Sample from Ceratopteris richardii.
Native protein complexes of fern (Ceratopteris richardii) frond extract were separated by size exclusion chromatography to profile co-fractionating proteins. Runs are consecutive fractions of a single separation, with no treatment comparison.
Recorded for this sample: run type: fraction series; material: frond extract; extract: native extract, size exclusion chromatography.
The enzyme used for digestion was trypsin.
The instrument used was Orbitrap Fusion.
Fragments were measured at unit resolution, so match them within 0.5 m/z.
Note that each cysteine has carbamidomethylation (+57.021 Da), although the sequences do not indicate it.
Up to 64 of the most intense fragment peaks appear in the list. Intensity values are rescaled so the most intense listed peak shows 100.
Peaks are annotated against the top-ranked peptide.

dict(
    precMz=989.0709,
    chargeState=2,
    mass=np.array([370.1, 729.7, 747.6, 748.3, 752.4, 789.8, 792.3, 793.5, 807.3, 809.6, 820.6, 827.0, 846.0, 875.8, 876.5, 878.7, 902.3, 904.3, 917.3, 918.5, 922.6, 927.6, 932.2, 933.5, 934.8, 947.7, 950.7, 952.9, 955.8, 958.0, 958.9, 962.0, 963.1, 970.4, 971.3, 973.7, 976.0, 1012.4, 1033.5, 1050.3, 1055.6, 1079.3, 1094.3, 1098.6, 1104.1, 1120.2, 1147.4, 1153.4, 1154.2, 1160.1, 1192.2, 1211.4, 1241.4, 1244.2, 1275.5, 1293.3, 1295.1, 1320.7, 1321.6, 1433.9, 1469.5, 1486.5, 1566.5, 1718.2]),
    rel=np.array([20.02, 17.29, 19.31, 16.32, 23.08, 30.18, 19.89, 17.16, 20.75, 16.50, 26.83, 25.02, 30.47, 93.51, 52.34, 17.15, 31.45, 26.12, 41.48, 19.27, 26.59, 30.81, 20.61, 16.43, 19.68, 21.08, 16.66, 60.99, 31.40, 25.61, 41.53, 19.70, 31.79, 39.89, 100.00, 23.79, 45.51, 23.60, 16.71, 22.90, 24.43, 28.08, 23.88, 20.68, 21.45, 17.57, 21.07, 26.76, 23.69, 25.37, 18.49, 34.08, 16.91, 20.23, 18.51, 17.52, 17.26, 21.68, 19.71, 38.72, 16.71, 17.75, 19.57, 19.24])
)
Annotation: 927.6 (y9); 1055.6 (y11 +AG); 875.8 (y18²⁺); 922.6 (b9); 1320.7 (b14); 1433.9 (b15 +L); 1718.2 (b18 +NGL); 1321.6 (b14 iso1)
Potential peptides: {"IIPVEAIEGAGAQALNGLLK": "high"}
Chemical formula: C89H153N23O27 | Monoisotopic mass: 1976.1306 Da | Precursor mass error: -1.7 ppm | Backbone bonds with an ion: 6 of 19 | Protein match: Uncharacterized protein (KP509_15G043900, A0A8T2T3W8) | Precursor neutral mass: 1976.127 Da | Order taken from the database: P3-G9, A10-G11, A12-A14, N16-L18, L19-K20